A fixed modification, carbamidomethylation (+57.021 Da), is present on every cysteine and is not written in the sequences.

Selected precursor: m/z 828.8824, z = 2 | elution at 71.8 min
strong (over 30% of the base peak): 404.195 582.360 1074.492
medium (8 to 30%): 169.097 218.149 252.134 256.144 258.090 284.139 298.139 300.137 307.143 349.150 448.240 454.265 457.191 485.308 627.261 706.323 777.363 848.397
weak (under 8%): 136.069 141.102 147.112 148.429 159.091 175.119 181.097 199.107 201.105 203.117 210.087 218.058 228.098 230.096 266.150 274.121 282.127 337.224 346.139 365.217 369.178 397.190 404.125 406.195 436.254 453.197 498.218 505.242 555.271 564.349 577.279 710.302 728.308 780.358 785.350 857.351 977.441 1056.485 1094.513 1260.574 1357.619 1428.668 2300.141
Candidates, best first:
- MPAPWPEAAEETEAK (very high, 99%)
Modifications: none | Chemical formula: C73H109N17O25S | Precursor mass error: +0.1 ppm | Intensity explained: 43% | Bonds covered: 12 of 14 | Protein: SAM-dependent MTase RsmB/NOP-type domain-containing protein (g.38888, A0A1B6ENU2) | Residues: 22-36 | Residues whose order the peaks leave open: M1-P2, T12-E13
Ion assignments:
- y10+, 1074.492
- b3+, 300.137
- y8+, 848.397
- PEA internal, 298.139
- y2+, 218.149
- PEAAEE internal, 627.261
- y7+, 777.363
- y4+, 448.240
- y6+, 706.323
- y12+, 1357.619
- PEAAE internal, 498.218
- y1+, 147.112
- W immonium, 159.091
- y11+, 1260.574
- b3-H2O+, 282.127
- y10-H2O+, 1056.485
- y9+, 977.441
- y5+, 577.279
- PEAA internal, 369.178
- a2+, 201.105
- y13+, 1428.668
- b4+, 397.190
- PAP internal, 266.150

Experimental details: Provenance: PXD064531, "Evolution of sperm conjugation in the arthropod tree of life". The peptides come from proteins digested with trypsin. Instrument used: Orbitrap Fusion Lumos.